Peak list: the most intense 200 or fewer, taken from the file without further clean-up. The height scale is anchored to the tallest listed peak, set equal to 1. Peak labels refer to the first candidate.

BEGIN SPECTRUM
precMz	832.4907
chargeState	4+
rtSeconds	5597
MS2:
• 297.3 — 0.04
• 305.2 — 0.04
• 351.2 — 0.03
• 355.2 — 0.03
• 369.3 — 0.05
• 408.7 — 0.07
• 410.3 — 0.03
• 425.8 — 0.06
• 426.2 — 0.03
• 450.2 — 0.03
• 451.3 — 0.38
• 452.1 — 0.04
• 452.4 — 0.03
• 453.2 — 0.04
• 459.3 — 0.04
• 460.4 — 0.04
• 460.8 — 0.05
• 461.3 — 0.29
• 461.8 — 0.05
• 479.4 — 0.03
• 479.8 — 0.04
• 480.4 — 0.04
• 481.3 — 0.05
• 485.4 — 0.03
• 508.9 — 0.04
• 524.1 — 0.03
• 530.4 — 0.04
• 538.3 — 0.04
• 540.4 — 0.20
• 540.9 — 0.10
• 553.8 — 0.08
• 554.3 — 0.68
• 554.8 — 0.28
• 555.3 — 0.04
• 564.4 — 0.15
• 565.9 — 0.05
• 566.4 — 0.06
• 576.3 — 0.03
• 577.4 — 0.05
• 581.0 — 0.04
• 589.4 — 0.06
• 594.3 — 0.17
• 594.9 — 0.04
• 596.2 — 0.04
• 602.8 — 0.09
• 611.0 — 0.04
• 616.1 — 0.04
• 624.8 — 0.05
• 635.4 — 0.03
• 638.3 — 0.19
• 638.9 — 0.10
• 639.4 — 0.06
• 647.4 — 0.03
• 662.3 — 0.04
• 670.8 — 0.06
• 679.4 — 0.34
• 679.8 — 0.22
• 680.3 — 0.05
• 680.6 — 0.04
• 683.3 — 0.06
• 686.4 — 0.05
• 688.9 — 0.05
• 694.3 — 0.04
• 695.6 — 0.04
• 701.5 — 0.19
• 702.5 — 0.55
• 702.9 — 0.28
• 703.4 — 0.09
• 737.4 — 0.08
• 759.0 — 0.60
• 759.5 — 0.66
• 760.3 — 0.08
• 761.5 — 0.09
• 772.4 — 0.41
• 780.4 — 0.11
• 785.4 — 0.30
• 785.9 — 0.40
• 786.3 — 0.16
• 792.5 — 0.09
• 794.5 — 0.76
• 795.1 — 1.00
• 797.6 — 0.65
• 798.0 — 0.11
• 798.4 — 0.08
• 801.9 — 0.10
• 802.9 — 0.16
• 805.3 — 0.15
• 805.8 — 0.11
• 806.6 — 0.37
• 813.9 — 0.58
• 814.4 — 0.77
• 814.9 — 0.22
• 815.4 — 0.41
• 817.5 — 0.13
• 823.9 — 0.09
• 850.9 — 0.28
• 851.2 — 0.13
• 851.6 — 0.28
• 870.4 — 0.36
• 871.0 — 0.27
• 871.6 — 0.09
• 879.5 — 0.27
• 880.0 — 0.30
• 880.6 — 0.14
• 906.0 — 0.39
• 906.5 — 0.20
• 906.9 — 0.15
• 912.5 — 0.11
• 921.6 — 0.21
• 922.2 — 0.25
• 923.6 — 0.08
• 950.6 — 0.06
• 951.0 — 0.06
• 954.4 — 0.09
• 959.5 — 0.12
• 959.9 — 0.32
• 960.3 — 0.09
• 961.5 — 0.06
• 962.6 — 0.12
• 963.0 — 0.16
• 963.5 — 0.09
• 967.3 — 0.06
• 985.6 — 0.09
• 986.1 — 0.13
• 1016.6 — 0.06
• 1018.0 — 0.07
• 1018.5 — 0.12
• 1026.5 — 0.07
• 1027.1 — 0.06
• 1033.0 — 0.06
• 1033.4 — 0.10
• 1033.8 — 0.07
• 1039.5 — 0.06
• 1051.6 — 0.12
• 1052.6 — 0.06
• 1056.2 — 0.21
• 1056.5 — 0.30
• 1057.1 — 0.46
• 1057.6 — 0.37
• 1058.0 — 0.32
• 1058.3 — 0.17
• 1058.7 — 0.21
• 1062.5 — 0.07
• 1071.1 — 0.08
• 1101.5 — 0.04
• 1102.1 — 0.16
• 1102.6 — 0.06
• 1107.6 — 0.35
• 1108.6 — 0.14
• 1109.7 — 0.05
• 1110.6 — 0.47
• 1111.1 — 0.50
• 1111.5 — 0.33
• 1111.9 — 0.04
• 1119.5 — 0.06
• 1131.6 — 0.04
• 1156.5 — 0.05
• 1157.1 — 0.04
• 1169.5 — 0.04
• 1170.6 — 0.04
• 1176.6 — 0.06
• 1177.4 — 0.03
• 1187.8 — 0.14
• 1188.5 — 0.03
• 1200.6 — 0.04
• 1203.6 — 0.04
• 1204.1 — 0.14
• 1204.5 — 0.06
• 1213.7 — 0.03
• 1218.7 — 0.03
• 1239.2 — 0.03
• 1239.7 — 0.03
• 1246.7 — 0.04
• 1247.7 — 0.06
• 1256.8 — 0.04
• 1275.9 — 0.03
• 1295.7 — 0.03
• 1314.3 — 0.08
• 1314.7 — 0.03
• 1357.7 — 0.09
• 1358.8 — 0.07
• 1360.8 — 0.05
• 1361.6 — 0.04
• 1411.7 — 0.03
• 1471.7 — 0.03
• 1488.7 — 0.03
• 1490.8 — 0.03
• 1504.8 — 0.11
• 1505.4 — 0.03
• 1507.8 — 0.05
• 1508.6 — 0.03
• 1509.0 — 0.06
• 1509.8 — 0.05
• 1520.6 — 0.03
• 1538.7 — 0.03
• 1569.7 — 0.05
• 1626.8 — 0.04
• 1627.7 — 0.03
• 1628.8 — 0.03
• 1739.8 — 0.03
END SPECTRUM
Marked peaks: 451.3 y1 +K[+304.2071], 564.4 y2 +I, 701.5 y3 +H, 1016.6 y6 +SLD, 1357.7 y10, 785.9 y12^2 +PD, 1626.8 y13 +G, 814.4 y13^2, 870.4 y14^2 +L, 906.0 y15^2 +A, 963.0 y16^2 +L, 1111.1 y19^2 +PAQ, 1204.1 y20^2 +W, 737.4 b1 +[+304.2071]-K[+304.2071], 921.6 b3 +IA, 461.3 b3^2, 1107.6 b4 +W, 554.3 b4^2, 602.8 b5^2 +P, 1275.9 b6 +A, 702.5 b7^2 +Q, 759.0 b8^2 +L, 794.5 b9^2 +A, 851.2 b10^2 +L, 880.0 b11^2 +G, 985.6 b13^2 +PD, 1071.1 b15^2 +GL, 922.2 b21^3, 959.9 b22^3 +I, 912.5 y5-17, 1187.8 y8 or b5-17, 1108.6 b4 isotope, 1358.8 y10 isotope, 1627.7 y13 isotope
ID: [+304.2071]-K[+304.2071]IAWPAQLALGPDGLGNSLDHIK[+304.2071], probability 0.99
Modified residues: a TMTpro tag on the N-terminus, a TMTpro tag on K1 and a TMTpro tag on K23
Formula: C134[13C]21H251N33[15N]6O40
Theoretical neutral mass: 3325.9332 Da
Error: +0.1 ppm
Bond coverage: 16 of 22
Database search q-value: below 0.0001
Protein match: NADH-quinone oxidoreductase subunit D (nuoD, A0A291QDT1)
Location: 327-349
Organism: Streptomyces formicae
Order not shown by the fragments: I2-A3, P12-D13, G14-L15, G16-N17, S18-D20

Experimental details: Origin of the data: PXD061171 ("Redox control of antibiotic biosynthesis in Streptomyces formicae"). Biological source: Streptomyces formicae. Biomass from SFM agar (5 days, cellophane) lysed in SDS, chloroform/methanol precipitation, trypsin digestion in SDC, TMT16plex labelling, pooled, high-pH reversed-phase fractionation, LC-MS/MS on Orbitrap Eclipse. Conditions of this sample: material: whole-cell biomass; medium: SFM agar; time: 5 days growth. Protein cleavage by trypsin. Instrument = Orbitrap Eclipse; fragmentation = CID. MS2 resolution: low (0.5 m/z tolerance).